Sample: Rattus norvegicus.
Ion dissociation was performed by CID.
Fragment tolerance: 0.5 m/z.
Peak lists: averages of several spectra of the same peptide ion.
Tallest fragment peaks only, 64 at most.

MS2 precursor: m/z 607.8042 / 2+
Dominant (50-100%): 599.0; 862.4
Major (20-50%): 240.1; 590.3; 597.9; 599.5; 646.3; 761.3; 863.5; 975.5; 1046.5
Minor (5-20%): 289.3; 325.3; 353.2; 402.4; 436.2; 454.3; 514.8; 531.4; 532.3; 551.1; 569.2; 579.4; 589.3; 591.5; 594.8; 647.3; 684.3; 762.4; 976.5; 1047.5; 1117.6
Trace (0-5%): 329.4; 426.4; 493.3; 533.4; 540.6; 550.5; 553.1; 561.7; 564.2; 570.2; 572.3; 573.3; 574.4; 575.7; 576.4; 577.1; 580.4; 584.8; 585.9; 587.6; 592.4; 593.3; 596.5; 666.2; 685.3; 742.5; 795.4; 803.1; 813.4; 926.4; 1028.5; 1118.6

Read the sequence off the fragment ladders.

Precursor m/z = 607.8042, charge = 2+, neutral mass = 1213.594 Da.

Start at 19.018 (water plus a proton) and follow the y series from the C-terminus:
y(n) 531.4: +512.4 = a gap of unknown composition
y(n) 646.3: +114.9 = D
y(n) 761.3: +115.0 = D
y(n) 862.4: +101.1 = T
y(n) 975.5: +113.1 = L/I
y(n) 1046.5: +71.0 = A
y(n) 1117.6: +71.1 = A
From: last y ion; to: whole peptide (MH+); difference: 97.0 = P

From the N-terminus, the b series, with one proton (1.007) as its origin:
b(n) 240.1: +239.1 = a gap of unknown composition
b(n) 353.2: +113.1 = L/I
b(n) 454.3: +101.1 = T
b(n) 569.2: +114.9 = D
b(n) 684.3: +115.1 = D
b(n) 813.4: +129.1 = E
b(n) 926.4: +113.0 = L/I
Mass difference, last b ion to MH+ minus H2O: 270.2 = perhaps N + R (order unknown)

Result: PAALTDDEL[gap 270.2], incomplete where a mass is shown. I and L are not distinguished.

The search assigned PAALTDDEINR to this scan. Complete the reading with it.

270.2 Da is NR, whose residues add up to 270.144.
The peptide's calculated mass is 1213.594 Da.

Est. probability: 99%
Identified fragments: 531.4 (y4) | 646.3 (y5 +D) | 761.3 (y6 +D) | 862.4 (y7 +T) | 975.5 (y8 +L) | 1046.5 (y9 +A) | 1117.6 (y10 +A) | 240.1 (b3 +PAA) | 353.2 (b4 +L) | 454.3 (b5 +T) | 569.2 (b6 +D) | 684.3 (b7 +D) | 813.4 (b8 +E) | 926.4 (b9 +I) | 1028.5 (y9-H2O) | 436.2 (b5-H2O) | 666.2 (b7-H2O) | 795.4 (b8-H2O) | 325.3 (a4) | 599.0 (prec-H2O++) | 532.3 (y4 M+1) | 570.2 (b6 M+1) | 647.3 (y5 M+1) | 685.3 (b7 M+1) | 762.4 (y6 M+1) | 863.5 (y7 M+1) | 976.5 (y8 M+1) | 1047.5 (y9 M+1) | 1118.6 (y10 M+1)